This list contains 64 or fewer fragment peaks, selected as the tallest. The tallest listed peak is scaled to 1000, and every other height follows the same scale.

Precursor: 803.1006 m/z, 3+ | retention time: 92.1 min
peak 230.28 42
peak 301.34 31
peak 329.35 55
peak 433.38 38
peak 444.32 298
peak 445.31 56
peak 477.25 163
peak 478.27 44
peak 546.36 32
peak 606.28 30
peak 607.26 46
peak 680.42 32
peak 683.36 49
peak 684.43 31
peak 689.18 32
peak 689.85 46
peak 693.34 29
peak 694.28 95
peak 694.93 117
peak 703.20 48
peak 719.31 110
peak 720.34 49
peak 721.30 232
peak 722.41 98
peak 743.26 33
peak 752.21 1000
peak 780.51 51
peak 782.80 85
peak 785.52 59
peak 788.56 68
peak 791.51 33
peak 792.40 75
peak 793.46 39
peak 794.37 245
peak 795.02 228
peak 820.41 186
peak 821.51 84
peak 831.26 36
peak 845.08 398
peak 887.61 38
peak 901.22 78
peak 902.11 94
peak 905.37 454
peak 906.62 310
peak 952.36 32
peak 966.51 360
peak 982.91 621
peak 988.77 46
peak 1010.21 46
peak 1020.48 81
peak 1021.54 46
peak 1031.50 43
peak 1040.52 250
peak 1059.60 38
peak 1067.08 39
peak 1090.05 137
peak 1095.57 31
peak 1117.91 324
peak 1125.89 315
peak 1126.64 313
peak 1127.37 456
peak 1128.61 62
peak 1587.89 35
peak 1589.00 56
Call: [+229.1629]-VDYNVPLK[+229.1629]DGQ[+0.9840]IESNTR
How sure: almost certain
Formula: C99[13C]8H173N25[15N]2O35
Theoretical neutral mass: 2406.2796 Da
Explained intensity: 59%
Cleavages seen: 12 of 16
Organism: Paratrimastix pyriformis
Residues whose order the peaks leave open: P6-L7, S14-R17
Assigned peaks:
peak 230.28 42 <unassigned>
peak 301.34 31 <a1>
peak 329.35 55 <unassigned>
peak 433.38 38 <unassigned>
peak 444.32 298 <b2 or y8-H2O++>
peak 445.31 56 <unassigned>
peak 477.25 163 <y4>
peak 478.27 44 <y4 iso1>
peak 546.36 32 <unassigned>
peak 606.28 30 <y5>
peak 607.26 46 <b3>
peak 680.42 32 <y10-H2O++>
peak 683.36 49 <unassigned>
peak 684.43 31 <unassigned>
peak 689.18 32 <unassigned>
peak 689.85 46 <y10++>
peak 693.34 29 <a4>
peak 694.28 95 <unassigned>
peak 694.93 117 <unassigned>
peak 703.20 48 <unassigned>
peak 719.31 110 <y6>
peak 720.34 49 <y6 iso1>
peak 721.30 232 <b4>
peak 722.41 98 <b4 iso1>
peak 743.26 33 <unassigned>
peak 752.21 1000 <b9++>
peak 780.51 51 <b10++>
peak 782.80 85 <unassigned>
peak 785.52 59 <y12-H2O++>
peak 788.56 68 <unassigned>
peak 791.51 33 <unassigned>
peak 792.40 75 <a5>
peak 793.46 39 <unassigned>
peak 794.37 245 <y12++>
peak 795.02 228 <unassigned>
peak 820.41 186 <b5>
peak 821.51 84 <b5 iso1>
peak 831.26 36 <y7-NH3>
peak 845.08 398 <b11++>
peak 887.61 38 <unassigned>
peak 901.22 78 <unassigned>
peak 902.11 94 <unassigned>
peak 905.37 454 <y8>
peak 906.62 310 <unassigned>
peak 952.36 32 <unassigned>
peak 966.51 360 <b13++>
peak 982.91 621 <y15++>
peak 988.77 46 <unassigned>
peak 1010.21 46 <unassigned>
peak 1020.48 81 <y9>
peak 1021.54 46 <y9 iso1>
peak 1031.50 43 <unassigned>
peak 1040.52 250 <y16++>
peak 1059.60 38 <unassigned>
peak 1067.08 39 <unassigned>
peak 1090.05 137 <unassigned>
peak 1095.57 31 <unassigned>
peak 1117.91 324 <unassigned>
peak 1125.89 315 <unassigned>
peak 1126.64 313 <unassigned>
peak 1127.37 456 <unassigned>
peak 1128.61 62 <unassigned>
peak 1587.89 35 <y12>
peak 1589.00 56 <unassigned>

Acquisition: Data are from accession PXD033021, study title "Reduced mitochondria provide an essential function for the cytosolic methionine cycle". Taxon: Paratrimastix pyriformis. Recorded for this sample: material: cells; tmt channels: differential centrifugation subcellular fractions (LOPIT). Proteins were digested with trypsin. Spectra were recorded on Orbitrap Fusion using CID fragmentation. Fragments were measured at unit resolution, so match them within 0.5 m/z.